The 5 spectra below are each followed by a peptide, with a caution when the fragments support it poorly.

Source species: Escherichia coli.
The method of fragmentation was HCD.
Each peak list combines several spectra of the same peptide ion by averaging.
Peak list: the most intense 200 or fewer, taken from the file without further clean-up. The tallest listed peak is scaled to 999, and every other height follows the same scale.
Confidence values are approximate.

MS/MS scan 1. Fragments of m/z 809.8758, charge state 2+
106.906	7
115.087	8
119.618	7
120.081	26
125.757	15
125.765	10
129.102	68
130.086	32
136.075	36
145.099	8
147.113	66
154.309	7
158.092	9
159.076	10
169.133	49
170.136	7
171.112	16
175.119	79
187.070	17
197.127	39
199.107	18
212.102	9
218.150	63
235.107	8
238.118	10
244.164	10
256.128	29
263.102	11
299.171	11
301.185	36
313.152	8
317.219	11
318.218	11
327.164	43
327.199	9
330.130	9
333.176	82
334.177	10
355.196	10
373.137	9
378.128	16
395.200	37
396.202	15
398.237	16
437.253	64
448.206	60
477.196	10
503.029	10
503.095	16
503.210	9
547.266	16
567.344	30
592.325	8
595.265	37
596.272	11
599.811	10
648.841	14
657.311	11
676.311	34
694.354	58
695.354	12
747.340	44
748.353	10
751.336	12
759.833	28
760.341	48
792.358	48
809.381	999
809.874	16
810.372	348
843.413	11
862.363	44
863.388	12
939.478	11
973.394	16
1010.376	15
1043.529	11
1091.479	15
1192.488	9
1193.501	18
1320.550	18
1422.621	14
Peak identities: 333.18 -> y3; 129.10 -> y1-18; 147.11 -> y1; 218.15 -> y2; 448.21 -> y4; 169.13 -> a2; 760.34 -> y15^2; 747.34 -> y7; 862.36 -> y8; 327.16 -> int. PTGA; 197.13 -> b2; 676.31 -> y6; 130.09 -> y1-17; 256.13 -> int. PTG; 1193.50 -> y11; 547.27 -> y5; 809.87 -> parent^2; 973.39 -> y9-18; 1422.62 -> y14; 751.34 -> y15-18^2; 238.12 -> int. PTG-18; 334.18 -> y3 iso1; 355.20 -> b4; 748.35 -> y7 iso1; 327.20 -> a4; 330.13 -> int. VDD; 170.14 -> a2 iso1
Leading candidate: VPTGATTQ(+0.98)DAEVDDAK
Estimated confidence: very high
Chemical formula: C66H107N17O30; Explained intensity: 27%; Bonds covered: 12 of 15; Residues whose order the peaks leave open: T3-G4, T6-Q8

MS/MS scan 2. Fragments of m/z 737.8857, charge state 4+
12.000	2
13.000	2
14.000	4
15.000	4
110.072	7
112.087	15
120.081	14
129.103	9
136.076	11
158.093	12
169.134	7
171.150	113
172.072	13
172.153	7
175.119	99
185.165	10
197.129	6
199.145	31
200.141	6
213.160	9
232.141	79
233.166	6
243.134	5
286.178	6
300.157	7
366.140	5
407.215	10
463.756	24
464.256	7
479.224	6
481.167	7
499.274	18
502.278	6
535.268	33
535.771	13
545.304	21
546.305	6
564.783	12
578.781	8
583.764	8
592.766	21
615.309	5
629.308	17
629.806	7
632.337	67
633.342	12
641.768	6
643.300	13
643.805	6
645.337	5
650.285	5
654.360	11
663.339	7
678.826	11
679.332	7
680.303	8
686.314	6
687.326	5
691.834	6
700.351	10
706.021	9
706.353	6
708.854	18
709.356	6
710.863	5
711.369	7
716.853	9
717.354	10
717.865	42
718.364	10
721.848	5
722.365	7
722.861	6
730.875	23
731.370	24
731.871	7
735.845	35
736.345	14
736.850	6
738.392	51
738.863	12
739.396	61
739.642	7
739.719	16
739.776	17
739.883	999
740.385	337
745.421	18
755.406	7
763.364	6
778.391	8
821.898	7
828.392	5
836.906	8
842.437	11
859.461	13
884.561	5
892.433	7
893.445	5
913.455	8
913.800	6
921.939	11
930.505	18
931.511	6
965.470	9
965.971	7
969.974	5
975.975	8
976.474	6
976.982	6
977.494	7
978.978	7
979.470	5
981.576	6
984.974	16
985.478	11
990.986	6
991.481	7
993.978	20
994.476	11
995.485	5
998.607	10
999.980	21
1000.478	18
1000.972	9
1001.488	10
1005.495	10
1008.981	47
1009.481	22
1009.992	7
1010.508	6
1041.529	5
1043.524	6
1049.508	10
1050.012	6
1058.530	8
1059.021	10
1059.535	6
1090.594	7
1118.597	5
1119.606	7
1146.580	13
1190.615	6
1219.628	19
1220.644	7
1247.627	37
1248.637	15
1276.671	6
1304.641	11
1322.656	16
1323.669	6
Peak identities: 175.12 -> y1; 632.34 -> y6; 545.30 -> y5; 930.51 -> y9; 745.42 -> y7; 112.09 -> imm(R-17); 120.08 -> imm(F); 859.46 -> y8; 1146.58 -> y11; 158.09 -> y1-17; 633.34 -> y6 iso1; 564.78 -> y11-18^2; 842.44 -> y8-17; 931.51 -> y9 iso1; 546.31 -> y5 iso1; 1041.53 -> y10-18; 615.31 -> y6-17
Leading candidate: SGLAEGEKVVSSGLFLIDSEANISGALER
Estimated confidence: high
Chemical formula: C127H210N34O46; Explained intensity: 10%; Bonds covered: 7 of 28; Residues whose order the peaks leave open: S1-D18, S19-E20, G25-E28

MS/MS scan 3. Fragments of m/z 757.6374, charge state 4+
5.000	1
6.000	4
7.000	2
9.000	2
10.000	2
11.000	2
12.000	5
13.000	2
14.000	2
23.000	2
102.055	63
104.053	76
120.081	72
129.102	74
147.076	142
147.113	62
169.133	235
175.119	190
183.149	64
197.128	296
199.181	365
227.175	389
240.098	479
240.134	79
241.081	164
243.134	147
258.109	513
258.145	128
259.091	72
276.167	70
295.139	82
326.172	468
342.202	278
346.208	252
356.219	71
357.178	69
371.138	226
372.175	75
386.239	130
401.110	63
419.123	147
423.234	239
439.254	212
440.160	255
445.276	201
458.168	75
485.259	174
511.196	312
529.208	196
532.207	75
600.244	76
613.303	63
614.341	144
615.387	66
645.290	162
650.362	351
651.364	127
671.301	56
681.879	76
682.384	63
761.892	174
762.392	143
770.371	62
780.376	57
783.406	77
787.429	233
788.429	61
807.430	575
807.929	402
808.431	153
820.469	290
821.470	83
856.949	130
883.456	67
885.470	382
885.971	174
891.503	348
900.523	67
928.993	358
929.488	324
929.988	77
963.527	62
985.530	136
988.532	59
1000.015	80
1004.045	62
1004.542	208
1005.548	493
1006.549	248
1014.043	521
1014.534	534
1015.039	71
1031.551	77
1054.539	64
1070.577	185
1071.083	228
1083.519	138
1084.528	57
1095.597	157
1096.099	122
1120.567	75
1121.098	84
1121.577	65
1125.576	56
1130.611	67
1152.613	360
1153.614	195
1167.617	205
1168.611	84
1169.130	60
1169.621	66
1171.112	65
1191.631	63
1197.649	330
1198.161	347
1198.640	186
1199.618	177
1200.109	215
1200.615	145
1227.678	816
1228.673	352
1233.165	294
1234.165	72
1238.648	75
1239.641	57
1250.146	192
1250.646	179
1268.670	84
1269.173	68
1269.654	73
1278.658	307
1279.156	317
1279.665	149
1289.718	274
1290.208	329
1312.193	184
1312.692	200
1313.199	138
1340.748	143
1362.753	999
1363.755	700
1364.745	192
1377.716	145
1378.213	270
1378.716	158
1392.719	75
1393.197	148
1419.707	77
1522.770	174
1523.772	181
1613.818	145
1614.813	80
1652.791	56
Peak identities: 1227.68 -> y12; 258.11 -> b2; 240.10 -> b2-18; 1228.67 -> y12 iso1; 346.21 -> y3; 787.43 -> y8; 371.14 -> b3-18; 445.28 -> y4; 529.21 -> b5-18; 241.08 -> b2-17; 614.34 -> y12^2; 1340.75 -> y13; 258.15 -> y2-17; 1031.55 -> y10; 104.05 -> imm(M); 600.24 -> b6-18; 458.17 -> b4-18; 129.10 -> y1-18; 120.08 -> imm(F); 357.18 -> int. LGDA; 1130.61 -> y11; 900.52 -> y9; 615.39 -> y6; 102.06 -> a1; 613.30 -> int. PVMLGD; 147.11 -> y1; 788.43 -> y8 iso1
Leading candidate: EQMSAAGFTLAGADH(+15.99)AIIPVMLGDAVVAQK
Estimated confidence: low
Lower-ranked matches: EQM(+15.99)SAAGFTLAGADHAIIPVMLGDAVVAQK (very low)
The site of the modification is ambiguous.

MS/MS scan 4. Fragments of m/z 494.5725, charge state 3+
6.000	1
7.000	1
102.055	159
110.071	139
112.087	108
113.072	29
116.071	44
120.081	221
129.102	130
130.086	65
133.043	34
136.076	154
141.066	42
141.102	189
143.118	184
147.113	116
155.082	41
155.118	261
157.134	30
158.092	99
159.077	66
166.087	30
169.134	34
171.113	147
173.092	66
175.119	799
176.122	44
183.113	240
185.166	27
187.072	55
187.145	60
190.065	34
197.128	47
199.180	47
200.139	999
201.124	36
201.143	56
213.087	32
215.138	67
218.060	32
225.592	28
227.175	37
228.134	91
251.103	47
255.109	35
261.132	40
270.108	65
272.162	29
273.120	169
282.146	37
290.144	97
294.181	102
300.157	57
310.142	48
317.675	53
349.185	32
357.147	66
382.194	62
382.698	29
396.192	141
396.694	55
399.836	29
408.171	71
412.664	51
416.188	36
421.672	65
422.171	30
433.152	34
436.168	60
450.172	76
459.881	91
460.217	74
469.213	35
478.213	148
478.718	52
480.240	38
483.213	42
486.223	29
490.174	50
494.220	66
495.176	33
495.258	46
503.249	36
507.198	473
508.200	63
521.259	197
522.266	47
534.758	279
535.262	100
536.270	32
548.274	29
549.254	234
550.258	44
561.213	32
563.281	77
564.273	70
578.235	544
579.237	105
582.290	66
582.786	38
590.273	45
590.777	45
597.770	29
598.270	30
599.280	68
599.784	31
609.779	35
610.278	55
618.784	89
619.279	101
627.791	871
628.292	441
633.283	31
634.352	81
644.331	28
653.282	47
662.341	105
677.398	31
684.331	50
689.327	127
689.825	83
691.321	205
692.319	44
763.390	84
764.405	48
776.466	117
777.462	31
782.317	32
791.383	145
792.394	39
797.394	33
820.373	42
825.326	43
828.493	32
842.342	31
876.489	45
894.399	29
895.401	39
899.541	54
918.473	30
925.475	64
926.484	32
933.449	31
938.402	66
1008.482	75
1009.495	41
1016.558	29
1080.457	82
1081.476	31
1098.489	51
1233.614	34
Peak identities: 200.14 -> a2; 627.79 -> y11^2; 175.12 -> y1; 578.24 -> y5; 507.20 -> y4; 628.29 -> y11^2 iso1; 549.25 -> b5; 691.32 -> y6; 143.12 -> int. IG-28; 273.12 -> y2-17; 102.06 -> imm(E); 171.11 -> int. IG; 791.38 -> b7; 112.09 -> imm(R-17); 579.24 -> y5 iso1; 662.34 -> b6; 619.28 -> y11-17^2; 158.09 -> y1-17; 290.14 -> y2; 228.13 -> b2; 618.78 -> y11-18^2; 763.39 -> a7; 634.35 -> a6; 450.17 -> y3; 599.28 -> y10^2; 508.20 -> y4 iso1; 436.17 -> b4; 201.14 -> a2 iso1; 684.33 -> y12^2; 490.17 -> y4-17; 764.41 -> a7 iso1; 199.18 -> int. IL-28; 590.78 -> y10-17^2; 590.27 -> y10-18^2; 692.32 -> y6 iso1; 176.12 -> y1 iso1; 550.26 -> b5 iso1; 820.37 -> y7; 792.39 -> b7 iso1; 227.18 -> int. IL; 433.15 -> y3-17; 190.07 -> int. GC(+57.02)-28; 133.04 -> imm(C(cam)); 218.06 -> int. GC(+57.02); 561.21 -> y5-17; 599.78 -> y10^2 iso1; 933.45 -> y8; 644.33 -> b6-18; 225.59 -> y3^2
Leading candidate: NIGEILELAGC(+57.02)DR with a sodium ion in place of a proton (+21.982 Da); the site is not settled
Estimated confidence: very high

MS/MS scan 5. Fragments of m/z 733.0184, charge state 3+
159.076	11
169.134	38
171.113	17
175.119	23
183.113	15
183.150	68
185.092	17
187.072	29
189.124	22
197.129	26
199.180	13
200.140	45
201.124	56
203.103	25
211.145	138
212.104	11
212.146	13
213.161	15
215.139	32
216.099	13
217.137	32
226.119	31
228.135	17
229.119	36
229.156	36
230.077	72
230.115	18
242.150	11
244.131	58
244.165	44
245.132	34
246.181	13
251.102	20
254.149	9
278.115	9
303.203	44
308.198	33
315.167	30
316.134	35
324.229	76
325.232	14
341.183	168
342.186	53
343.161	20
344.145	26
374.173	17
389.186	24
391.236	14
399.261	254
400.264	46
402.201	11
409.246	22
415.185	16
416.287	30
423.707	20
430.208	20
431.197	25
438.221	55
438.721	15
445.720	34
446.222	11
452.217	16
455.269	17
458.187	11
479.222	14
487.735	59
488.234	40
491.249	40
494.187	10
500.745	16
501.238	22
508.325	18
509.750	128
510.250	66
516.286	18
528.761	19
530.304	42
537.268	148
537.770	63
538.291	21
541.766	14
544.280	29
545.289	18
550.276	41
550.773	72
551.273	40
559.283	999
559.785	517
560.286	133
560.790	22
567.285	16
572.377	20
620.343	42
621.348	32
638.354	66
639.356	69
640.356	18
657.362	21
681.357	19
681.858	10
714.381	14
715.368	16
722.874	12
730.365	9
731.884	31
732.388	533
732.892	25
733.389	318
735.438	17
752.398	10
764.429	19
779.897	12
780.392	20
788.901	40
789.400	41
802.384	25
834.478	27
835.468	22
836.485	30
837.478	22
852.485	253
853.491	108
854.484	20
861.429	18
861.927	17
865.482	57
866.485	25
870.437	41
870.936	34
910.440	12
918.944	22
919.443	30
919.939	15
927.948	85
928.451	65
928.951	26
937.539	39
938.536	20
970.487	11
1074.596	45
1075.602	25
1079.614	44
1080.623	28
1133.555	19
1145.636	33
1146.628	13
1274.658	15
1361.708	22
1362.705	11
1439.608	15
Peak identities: 399.26 -> y4-17; 927.95 -> y17^2; 230.08 -> b2; 928.45 -> y17^2 iso1; 400.26 -> y4-17 iso1; 1074.60 -> y10; 303.20 -> y3; 870.44 -> y16^2; 789.40 -> y15^2 iso1; 788.90 -> y15^2; 937.54 -> y9; 229.16 -> y2-17; 870.94 -> y16^2 iso1; 1145.64 -> y11; 836.49 -> y8; 416.29 -> y4; 315.17 -> a3; 919.44 -> y17-17^2; 344.15 -> int. DID; 928.95 -> y17^2 iso2; 1075.60 -> y10 iso1; 918.94 -> y17-18^2; 837.48 -> y8 iso1; 1361.71 -> y13; 780.39 -> y15-17^2; 343.16 -> b3; 938.54 -> y9 iso1; 572.38 -> y6; 681.36 -> y13^2; 861.43 -> y16-18^2; 861.93 -> y16-18^2 iso1; 735.44 -> y7; 919.94 -> y17-17^2 iso1; 246.18 -> y2; 1146.63 -> y11 iso1; 779.90 -> y15-18^2; 722.87 -> y14-18^2; 458.19 -> b4; 1362.71 -> y13 iso1; 681.86 -> y13^2 iso1; 494.19 -> int. DYNT
Leading candidate: (+43.01)-ADIDYNTSEAHTTYGVIGVK
Estimated confidence: very high
Chemical formula: C95H145N25O35; Explained intensity: 19%; Bonds covered: 14 of 19; Residues whose order the peaks leave open: A1-D2, N6-T7, S8-E9, G15-V16, V19-K20